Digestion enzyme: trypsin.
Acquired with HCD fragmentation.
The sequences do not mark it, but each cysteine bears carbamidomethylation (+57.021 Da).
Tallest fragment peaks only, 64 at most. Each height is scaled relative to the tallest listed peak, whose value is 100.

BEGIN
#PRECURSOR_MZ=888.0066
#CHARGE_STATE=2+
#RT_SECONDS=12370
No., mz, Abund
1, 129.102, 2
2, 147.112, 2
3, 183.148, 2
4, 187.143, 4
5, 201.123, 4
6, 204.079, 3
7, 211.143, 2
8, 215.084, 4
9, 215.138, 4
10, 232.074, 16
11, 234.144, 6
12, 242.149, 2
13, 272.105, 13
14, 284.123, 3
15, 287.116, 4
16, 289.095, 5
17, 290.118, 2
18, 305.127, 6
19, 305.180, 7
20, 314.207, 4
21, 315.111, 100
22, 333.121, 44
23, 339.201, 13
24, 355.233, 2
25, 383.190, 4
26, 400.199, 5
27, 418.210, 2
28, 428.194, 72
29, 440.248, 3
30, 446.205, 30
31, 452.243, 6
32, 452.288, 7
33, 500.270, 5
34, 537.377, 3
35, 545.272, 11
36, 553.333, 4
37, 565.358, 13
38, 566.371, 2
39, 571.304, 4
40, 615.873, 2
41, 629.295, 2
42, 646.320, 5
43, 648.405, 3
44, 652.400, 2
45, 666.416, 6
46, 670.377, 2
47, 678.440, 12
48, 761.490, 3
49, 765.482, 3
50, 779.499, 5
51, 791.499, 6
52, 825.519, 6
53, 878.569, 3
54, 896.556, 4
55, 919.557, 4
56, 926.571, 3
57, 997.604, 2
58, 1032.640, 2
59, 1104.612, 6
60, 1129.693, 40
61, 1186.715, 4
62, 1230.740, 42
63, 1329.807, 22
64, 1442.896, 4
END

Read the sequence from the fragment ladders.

The precursor is at m/z 888.0066, its charge is 2+, and its neutral mass is 1773.999 Da.

Series: y; read from: C-terminus; start: water plus a proton (19.018):
y1 147.112: +128.094 = K
y2 234.144: +87.032 = S
y3 305.180: +71.036 = A
y4 452.243: +147.063 = F
y 791.499: +339.256 = a gap, not read here
y 919.557: +128.058 = Q
y 1032.640: +113.083 = L/I
y 1129.693: +97.053 = P
y 1230.740: +101.047 = T
y 1329.807: +99.067 = V
y 1442.896: +113.089 = L/I
Interval from the last y ion to the full peptide (MH+): 332.11 = a gap, not read here

b ions, from the N-terminus, starting at a proton (1.007):
b2 232.074: +231.067 = a gap consistent with A + C(+57.02)
b3 333.121: +101.047 = T
b4 446.205: +113.084 = L/I
b5 545.272: +99.067 = V
b6 646.320: +101.048 = T

Sequence with mass gaps: (231.067 Da)TLVTPLQ(339.256 Da)FASK. Any L could be I.

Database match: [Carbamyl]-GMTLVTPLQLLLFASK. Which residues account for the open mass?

231.067 = [Carbamyl]-GM (calculated 231.068)
339.256 = LLL (calculated 339.252)
The peptide's calculated mass is 1774.006 Da.

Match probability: 99%
Ions assigned: 129.102 y1-H2O; 147.112 y1; 183.148 int. PL-CO; 187.143 int. TL-CO; 201.123 int. VT; 204.079 a2; 211.143 int. PL; 215.138 int. TL; 232.074 b2; 234.144 y2; 242.149 int. LQ; 305.127 a3; 305.180 y3; 314.207 int. TLV; 315.111 b3-H2O; 333.121 b3; 339.201 int. PLQ; 355.233 int. LQL; 418.210 a4; 428.194 b4-H2O; 440.248 int. TPLQ; 446.205 b4; 452.243 y4; 452.288 int. PLQL; 545.272 b5; 615.873 y11(2+); 646.320 b6; 791.499 y7; 919.557 y8; 1032.640 y9; 1129.693 y10; 1230.740 y11; 1329.807 y12; 1442.896 y13